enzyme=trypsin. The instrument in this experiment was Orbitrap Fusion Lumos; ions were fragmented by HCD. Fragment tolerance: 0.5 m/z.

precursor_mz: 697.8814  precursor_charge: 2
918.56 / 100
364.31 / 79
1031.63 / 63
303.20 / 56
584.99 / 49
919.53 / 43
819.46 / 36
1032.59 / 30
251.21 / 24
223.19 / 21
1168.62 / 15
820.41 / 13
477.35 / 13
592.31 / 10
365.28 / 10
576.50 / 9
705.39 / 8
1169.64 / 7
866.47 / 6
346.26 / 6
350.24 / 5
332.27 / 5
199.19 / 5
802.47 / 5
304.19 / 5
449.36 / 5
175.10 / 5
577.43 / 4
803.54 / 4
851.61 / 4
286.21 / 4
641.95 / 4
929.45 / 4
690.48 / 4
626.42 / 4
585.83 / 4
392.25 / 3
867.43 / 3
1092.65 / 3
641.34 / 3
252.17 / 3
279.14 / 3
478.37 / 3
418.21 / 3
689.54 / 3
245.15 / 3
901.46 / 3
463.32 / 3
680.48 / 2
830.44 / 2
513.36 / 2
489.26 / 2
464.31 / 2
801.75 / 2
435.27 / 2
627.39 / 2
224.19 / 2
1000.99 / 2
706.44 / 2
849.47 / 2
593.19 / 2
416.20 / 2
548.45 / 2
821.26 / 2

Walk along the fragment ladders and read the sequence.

The precursor appears at m/z 697.8814 with charge 2+; its neutral mass is 1393.748 Da.

In the y series, reading runs from the C-terminus and begins at water plus a proton (19.018):
y1 175.10: +156.08 = R
y2 303.20: +128.10 = K/Q
y3 418.21: +115.01 = D
y4 489.26: +71.05 = A
y5 592.31: +103.05 = C
y6 705.39: +113.08 = L/I
y7 819.46: +114.07 = N
y8 918.56: +99.10 = V
y9 1031.63: +113.07 = L/I
y10 1168.62: +136.99 = H
Subtracting the last y ion from MH+: 226.14 = a gap (could be E + P, or L/I + L/I, in either order)

Take a proton (1.007) as the start and read the b series from the N-terminus:
b(n) 364.31: +363.30 = a stretch of undetermined residues
b(n) 477.35: +113.04 = L/I
b(n) 576.50: +99.15 = V
b(n) 690.48: +113.98 = N
b(n) 803.54: +113.06 = L/I
b(n) 1092.65: +289.11 = a gap (could be C(+57.02) + E, in either order)
End of the b ladder to MH+ - H2O: 284.09 = a gap (could be F + H, or H + M(+15.99), or K/Q + R, in either order)

Reading, N- to C-terminus: (226.14 Da)HLVNLCAD(K/Q)R (unresolved stretches are given as masses). L = Leu or Ile.

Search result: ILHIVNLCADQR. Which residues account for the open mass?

The gap of 226.14 is IL, calculated 226.168.
Calculated mass 1393.750 Da; observed 1393.748 Da.

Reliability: 0.99
Fragment assignments: 918.56 y8 | 364.31 b3 | 1031.63 y9 | 303.20 y2 | 584.99 y10^2 | 919.53 y8 isotope | 819.46 y7 | 1032.59 y9 isotope | 1168.62 y10 | 820.41 y7 isotope | 477.35 b4 | 592.31 y5 | 365.28 b3 isotope | 576.50 b5 | 705.39 y6 | 1169.64 y10 isotope | 346.26 b3-18 | 199.19 a2 | 802.47 y7-17 | 449.36 a4 | 175.10 y1 | 577.43 b5 isotope | 803.54 b7 | 286.21 y2-17 | 690.48 b6 | 1092.65 b10 | 478.37 b4 isotope | 418.21 y3 | 901.46 y8-17 | 489.26 y4 | 706.44 y6 isotope | 593.19 y5 isotope | 548.45 a5